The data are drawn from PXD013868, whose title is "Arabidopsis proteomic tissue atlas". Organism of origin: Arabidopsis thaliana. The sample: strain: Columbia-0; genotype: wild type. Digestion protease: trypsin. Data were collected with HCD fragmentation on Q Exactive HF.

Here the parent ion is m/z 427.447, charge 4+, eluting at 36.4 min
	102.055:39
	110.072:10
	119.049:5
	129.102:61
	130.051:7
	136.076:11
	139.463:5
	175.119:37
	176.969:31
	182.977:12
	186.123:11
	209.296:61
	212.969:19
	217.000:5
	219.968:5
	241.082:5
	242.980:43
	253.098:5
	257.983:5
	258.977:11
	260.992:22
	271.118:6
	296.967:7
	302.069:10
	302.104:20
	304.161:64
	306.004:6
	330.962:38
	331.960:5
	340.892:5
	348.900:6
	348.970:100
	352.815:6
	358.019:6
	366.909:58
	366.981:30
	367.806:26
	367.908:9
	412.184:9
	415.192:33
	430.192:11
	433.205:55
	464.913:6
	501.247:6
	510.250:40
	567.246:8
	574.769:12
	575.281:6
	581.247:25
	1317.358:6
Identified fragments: y1 +R (175.119), y2 +E (304.161), y3 +E (433.205), y8^2+ (510.250), y9^2+ +E (574.769), b2 +GK (186.123), b4 +DE (430.192), b10^2+ (581.247), y3-H2O (415.192), y8-H2O^2+ (501.247), b4-H2O (412.184), b5-H2O^2+ (271.118), imm E (102.055)
Sequence: GKDEEEMRGEIEER
Probability correct: 99%
Monoisotopic mass: 1705.7577 Da; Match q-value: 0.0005; Organism: Arabidopsis thaliana